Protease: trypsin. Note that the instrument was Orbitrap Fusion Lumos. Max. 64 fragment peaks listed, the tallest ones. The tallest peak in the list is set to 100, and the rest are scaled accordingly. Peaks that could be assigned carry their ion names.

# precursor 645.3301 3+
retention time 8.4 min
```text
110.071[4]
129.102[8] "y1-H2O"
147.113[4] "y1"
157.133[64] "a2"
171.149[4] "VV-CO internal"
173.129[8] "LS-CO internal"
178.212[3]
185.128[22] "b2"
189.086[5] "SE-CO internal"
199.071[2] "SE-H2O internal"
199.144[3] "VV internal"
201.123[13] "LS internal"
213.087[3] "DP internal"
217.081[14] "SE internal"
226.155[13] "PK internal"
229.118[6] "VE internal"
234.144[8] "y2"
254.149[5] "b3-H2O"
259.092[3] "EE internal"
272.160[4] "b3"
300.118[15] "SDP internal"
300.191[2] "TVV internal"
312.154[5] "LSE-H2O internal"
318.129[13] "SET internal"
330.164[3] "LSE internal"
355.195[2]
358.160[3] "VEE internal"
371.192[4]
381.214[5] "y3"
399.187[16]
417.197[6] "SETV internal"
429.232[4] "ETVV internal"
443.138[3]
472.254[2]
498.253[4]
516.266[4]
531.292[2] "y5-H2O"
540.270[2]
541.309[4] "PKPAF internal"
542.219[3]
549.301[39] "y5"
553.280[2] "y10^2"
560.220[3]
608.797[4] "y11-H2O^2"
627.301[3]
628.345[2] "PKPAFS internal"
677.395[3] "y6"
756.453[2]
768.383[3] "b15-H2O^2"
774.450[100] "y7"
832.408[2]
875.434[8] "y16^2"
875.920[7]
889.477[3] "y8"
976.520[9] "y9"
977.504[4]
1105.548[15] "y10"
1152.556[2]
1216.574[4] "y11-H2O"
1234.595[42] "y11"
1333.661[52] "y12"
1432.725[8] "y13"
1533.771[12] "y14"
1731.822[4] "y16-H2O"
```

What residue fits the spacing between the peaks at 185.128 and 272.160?
They sit 87.032 apart, and that matches serine (S) (residue mass 87.032).

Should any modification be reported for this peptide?
The answer is no.

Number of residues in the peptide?
Residues: 18.

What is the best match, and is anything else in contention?
  ALSETVVEESDPKPAFSK [0.99]